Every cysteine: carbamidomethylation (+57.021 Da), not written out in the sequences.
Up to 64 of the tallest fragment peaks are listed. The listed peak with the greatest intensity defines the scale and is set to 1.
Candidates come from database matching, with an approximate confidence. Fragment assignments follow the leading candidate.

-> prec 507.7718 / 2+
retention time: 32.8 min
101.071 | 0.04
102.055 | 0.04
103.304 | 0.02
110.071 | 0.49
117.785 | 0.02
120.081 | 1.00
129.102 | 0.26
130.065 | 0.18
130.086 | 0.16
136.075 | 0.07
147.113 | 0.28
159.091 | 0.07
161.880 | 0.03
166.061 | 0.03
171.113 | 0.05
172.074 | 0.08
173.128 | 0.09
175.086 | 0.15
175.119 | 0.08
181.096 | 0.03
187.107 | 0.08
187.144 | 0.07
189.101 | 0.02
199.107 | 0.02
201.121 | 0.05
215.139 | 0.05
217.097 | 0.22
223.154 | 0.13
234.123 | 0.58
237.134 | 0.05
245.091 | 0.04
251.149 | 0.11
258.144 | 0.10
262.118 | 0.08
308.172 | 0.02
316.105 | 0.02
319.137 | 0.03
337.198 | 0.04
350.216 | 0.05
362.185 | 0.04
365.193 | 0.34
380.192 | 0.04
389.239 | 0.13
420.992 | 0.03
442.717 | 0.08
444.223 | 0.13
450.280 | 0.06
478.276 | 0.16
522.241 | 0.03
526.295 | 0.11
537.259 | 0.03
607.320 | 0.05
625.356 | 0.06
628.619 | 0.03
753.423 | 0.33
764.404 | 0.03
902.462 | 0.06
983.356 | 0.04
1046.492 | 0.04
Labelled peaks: y1 +K (147.113); y3 +IE (389.239); y4 +H (526.295); y5 +V (625.356); y7 +GA (753.423); b2 +NF (262.118); b3 +G (319.137); y1-H2O (129.102); y1-NH3 (130.086); y2-H2O (258.144); b2-NH3 (245.091); a2 (234.123); int(AV) (171.113); int(HI-CO) (223.154); int(VH) (237.134); int(HI) (251.149); int(AVH) (308.172); int(VHI) (350.216); int(GAVH) (365.193); int(HIE) (380.192); immonium E (102.055); immonium H (110.071); immonium F (120.081)
Interpretation: NFGAVHIEK [very high, 99%]
Monoisotopic mass: 1013.5294 Da; Share of listed intensity explained: 67%; Cleavages seen: 6 of 8; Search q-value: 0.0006; Protein: V-type ATP synthase subunit I (HMPREF9195_00226, A0AA87TFG3); Location: 26-34; Observed mass: 1013.529 Da

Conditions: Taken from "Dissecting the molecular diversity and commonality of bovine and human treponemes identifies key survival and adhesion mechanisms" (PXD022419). Sample conditions: material: cell pellet. For digestion, trypsin was used. MS used: Q Exactive.